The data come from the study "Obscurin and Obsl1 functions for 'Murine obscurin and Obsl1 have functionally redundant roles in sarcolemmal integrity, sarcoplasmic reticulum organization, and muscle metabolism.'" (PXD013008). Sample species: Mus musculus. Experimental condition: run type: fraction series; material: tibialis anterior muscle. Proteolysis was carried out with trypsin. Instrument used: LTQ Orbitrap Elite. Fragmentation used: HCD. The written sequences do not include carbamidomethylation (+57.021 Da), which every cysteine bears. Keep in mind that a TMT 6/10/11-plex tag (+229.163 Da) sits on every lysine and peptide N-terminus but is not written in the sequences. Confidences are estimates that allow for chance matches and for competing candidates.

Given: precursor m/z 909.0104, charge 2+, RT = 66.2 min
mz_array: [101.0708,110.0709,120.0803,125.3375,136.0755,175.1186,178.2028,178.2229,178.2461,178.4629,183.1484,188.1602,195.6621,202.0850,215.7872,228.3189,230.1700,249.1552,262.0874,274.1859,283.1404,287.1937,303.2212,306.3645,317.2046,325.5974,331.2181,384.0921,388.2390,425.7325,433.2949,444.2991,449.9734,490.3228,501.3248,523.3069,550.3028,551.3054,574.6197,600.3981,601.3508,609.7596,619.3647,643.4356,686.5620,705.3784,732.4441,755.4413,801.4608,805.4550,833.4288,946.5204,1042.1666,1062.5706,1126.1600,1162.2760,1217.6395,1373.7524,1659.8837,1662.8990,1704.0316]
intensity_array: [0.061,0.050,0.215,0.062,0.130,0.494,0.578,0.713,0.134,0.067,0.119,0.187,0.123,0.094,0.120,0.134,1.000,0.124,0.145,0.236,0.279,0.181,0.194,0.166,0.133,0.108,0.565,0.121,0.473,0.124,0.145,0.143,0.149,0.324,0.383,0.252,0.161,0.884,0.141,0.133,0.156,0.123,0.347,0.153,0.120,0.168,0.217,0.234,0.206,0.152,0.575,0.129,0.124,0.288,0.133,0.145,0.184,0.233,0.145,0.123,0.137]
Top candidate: TIGVSNFNPLQIER (99%)
Mods: only the fixed ones; Bonds covered: 7 of 13; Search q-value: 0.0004; Protein match: Aldo-keto reductase family 1 member B1 (Akr1b1, P45376); Organism: Mus musculus; Measured neutral mass: 1816.006 Da
Identified fragments: 230.17: tag ion; 331.22: b1; 175.12: y1; 501.32: b3; 1062.57: b8; 755.44: y6; 120.08: immonium F; 801.46: b6; 303.22: a1; 1217.64: y10; 444.30: b2; 600.40: b4; 101.07: immonium Q
Probably mixed in: SAYPGQITSNM[Oxidation]FCAGYLEGGK (3+), giving 388.24: b2; 433.29: y2; 490.32: y3; 551.31: b3; 619.36: y4; 705.38: b5; 732.44: y5; 946.52: b7